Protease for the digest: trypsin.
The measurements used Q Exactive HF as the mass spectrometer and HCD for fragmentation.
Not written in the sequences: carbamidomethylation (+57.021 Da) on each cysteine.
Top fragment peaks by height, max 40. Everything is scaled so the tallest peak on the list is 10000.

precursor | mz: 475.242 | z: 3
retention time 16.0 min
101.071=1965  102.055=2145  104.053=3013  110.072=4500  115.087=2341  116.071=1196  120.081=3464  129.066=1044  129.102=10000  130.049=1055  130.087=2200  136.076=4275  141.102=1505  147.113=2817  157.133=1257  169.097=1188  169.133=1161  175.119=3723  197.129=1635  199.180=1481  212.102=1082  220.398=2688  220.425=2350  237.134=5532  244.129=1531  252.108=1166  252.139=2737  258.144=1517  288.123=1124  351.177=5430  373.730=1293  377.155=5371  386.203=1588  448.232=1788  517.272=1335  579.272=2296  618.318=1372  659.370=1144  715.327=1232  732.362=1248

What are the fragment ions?
imm(Q) at 101.071; imm(M) at 104.053; imm(H) at 110.072; y1-H2O+ at 129.102; y1-NH3+ at 130.087; y1+ at 147.113; b2+ at 237.134; y2-NH3+ at 258.144; b3+ at 351.177; y3-NH3+ at 386.203; b4+ at 448.232; y4+ at 517.272; b5+ at 579.272; y5+ at 618.318; y6+ at 732.362

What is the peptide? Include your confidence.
{"VHNPMINTNQQK": 0.99}

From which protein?
40S ribosomal protein S17, putative (PF3D7_1242700, Q8I502), residues 118 to 129.

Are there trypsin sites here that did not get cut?
No, none.